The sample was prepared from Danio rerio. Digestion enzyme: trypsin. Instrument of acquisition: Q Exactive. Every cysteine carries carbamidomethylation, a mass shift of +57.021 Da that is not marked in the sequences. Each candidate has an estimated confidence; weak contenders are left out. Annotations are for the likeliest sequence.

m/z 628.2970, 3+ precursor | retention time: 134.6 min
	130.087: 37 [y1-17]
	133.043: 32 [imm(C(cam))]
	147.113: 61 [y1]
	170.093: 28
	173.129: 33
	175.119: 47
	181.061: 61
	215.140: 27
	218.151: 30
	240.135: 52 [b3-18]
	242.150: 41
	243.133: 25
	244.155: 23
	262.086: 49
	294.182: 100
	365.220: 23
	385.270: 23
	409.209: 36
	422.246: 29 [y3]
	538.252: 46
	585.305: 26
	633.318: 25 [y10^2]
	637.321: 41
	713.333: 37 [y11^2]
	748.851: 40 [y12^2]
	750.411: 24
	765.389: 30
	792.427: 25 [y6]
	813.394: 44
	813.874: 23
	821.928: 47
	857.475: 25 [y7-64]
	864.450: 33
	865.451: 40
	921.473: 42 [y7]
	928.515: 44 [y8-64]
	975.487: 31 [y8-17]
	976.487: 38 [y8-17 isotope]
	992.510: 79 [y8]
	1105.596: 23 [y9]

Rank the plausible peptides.
GSIEACCLAEQEIM(ox)KK, probability 99%
Probable second peptide in the scan: NM(ox)QNLVEDFK (2+, m/z 627.30): b2 262.086, y2 294.182, y3 409.209, y4 538.252, y5 637.321, y7 864.450